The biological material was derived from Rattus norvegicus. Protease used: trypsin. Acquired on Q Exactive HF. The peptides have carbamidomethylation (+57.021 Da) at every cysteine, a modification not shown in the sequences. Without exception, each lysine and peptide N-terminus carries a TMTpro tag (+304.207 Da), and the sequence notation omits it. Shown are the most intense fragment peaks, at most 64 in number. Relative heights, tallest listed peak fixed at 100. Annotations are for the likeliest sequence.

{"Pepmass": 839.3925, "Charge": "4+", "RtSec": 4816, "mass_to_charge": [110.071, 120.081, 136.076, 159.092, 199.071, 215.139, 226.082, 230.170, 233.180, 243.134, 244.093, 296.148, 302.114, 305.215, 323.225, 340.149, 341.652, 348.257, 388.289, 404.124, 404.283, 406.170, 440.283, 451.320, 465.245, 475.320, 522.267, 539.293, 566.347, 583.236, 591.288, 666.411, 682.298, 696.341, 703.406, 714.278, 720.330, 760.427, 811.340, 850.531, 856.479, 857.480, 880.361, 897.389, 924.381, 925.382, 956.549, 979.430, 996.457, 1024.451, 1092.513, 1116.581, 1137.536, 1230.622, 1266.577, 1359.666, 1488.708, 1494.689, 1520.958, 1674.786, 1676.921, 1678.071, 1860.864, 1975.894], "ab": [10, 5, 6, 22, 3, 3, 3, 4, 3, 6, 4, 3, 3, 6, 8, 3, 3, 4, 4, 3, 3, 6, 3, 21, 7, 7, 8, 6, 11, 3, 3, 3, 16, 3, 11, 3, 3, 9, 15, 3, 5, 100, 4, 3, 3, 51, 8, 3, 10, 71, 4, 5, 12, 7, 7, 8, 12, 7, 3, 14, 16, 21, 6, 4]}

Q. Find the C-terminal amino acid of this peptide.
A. K, lysine.

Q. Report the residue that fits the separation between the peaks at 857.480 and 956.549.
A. Taking the difference yields 99.069, in agreement with valine (V), residue mass 99.068.

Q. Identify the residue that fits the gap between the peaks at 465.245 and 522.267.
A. Here the gap is 57.022, a match for glycine (G) with its residue mass of 57.021.

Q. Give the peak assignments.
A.
110.071 immonium H
159.092 immonium W
215.139 int IE-28
226.082 int EN-18
243.134 int IE
244.093 int EN
302.114 int DW
305.215 intact tag
404.124 int CEN
451.320 y1
465.245 b1
522.267 b2
566.347 y2
682.298 b3
703.406 y3
760.427 y4
811.340 b4
857.480 y5
897.389 a5
925.382 b5
956.549 y6
996.457 a6
1024.451 b6
1116.581 y7
1137.536 b7
1230.622 y8
1266.577 b8
1359.666 y9
1488.708 y10
1494.689 b10
1674.786 y11
1860.864 y12
1975.894 y13

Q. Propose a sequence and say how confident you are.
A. CGCENVIELDWWEENCVPGHDK
Chance of being right: 99%

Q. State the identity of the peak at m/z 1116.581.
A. m/z: 1116.581 | Ion: y7 | Description: the last 7 residues (CVPGHDK), charge 1+

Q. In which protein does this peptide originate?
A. N-acyl-phosphatidylethanolamine-hydrolyzing phospholipase D (Napepld, Q769K2), residues 222 to 243.

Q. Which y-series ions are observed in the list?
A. y1, y2, y3, y4, y5, y6, y7, y8, y9, y10, y11, y12 and y13.